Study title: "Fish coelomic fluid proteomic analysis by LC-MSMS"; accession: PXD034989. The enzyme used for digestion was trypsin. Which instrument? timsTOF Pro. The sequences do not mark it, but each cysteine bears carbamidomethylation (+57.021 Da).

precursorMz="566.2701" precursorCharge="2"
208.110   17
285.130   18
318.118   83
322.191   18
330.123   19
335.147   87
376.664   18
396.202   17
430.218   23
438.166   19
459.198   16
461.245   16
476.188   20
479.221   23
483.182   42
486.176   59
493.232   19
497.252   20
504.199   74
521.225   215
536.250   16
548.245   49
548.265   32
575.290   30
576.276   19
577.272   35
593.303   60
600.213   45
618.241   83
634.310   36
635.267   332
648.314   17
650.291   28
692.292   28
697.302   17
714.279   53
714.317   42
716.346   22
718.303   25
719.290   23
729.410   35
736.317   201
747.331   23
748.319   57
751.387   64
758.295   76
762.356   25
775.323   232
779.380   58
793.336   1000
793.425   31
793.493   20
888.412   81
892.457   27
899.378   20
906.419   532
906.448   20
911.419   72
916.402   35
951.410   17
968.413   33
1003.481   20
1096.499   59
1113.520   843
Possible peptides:
1. QPIGTNWCR | 99%
Modified residues: only the fixed ones
Molecular formula: C48H74N16O14S
Explained intensity: 58%
Bond coverage: 6 of 8
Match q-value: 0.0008
Ion assignments:
335.15 y2
521.23 y3
635.27 y4
736.32 y5
793.34 y6
906.42 y7
318.12 y2-NH3
504.20 y3-NH3
618.24 y4-NH3
718.30 y5-H2O
719.29 y5-NH3
775.32 y6-H2O
888.41 y7-H2O
493.23 y8-H2O++
593.30 b6-H2O
779.38 b7-H2O
459.20 GTNW internal